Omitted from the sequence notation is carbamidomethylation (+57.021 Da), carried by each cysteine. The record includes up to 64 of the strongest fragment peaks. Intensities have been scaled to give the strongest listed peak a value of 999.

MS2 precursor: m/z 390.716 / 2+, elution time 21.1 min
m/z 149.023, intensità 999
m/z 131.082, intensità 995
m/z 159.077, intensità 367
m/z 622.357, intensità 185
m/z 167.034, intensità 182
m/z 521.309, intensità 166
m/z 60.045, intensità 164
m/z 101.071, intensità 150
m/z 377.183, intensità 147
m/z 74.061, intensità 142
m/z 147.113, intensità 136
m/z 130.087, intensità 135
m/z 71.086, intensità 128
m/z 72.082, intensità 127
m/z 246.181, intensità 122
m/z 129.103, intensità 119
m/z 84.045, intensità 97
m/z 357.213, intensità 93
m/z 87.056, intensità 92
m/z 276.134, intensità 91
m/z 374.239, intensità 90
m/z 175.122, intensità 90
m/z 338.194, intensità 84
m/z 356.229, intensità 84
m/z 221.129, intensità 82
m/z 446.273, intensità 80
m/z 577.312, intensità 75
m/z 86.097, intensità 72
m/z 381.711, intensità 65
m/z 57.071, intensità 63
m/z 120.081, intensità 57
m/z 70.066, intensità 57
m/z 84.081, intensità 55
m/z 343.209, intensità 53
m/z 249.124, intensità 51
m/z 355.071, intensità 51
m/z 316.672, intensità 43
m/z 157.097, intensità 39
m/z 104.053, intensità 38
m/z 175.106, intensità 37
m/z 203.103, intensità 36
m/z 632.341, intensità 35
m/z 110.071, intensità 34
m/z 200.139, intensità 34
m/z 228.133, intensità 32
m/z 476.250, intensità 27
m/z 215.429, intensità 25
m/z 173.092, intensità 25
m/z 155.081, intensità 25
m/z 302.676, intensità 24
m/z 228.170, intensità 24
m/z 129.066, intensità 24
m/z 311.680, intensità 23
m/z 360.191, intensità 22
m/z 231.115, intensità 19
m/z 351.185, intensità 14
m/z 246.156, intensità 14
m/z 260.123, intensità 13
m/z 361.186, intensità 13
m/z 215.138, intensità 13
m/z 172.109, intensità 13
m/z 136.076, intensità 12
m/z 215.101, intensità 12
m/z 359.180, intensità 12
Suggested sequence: SATFQVK (prob. 99%)
PTMs: none | Matched intensity: 63% | Backbone bonds with an ion: 5 of 6 | Protein match: Peptide chain release factor 2 (prfB, Q0RR11) | Location: 175-181 | Species: Frankia alni | Observed mass: 779.417 Da | Order not fixed by the main ion series: S1-A2
Fragment assignments: {"a1": 60.05, "Imm-V": 72.08, "Imm-T": 74.06, "Imm-Q-NH3": 84.05, "Imm-K-NH3": 84.08, "Imm-Q": 101.07, "Imm-F": 120.08, "y1-H2O": 129.10, "y1-NH3": 130.09, "a2": 131.08, "y1": 147.11, "int AT-H2O": 155.08, "b2": 159.08, "int AT": 173.09, "int QV-CO": 200.14, "int TF-CO": 221.13, "int QV": 228.13, "y2-H2O": 228.17, "int TF-H2O": 231.12, "y2": 246.18, "int TF": 249.12, "b3": 260.12, "int FQ": 276.13, "y5-H2O++": 302.68, "y5++": 311.68, "y6-H2O++": 338.19, "y3-H2O": 356.23, "y3-NH3": 357.21, "y3": 374.24, "int TFQ": 377.18, "parent-H2O++": 381.71, "int TFQV": 476.25, "y4": 521.31, "y5": 622.36}

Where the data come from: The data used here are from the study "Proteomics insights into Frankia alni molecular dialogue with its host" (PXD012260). Sample organism: Frankia alni ACN14a. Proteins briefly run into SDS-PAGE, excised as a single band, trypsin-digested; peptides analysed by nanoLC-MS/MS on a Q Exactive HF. Recorded for this sample: strain: ACN14a. Digest: trypsin.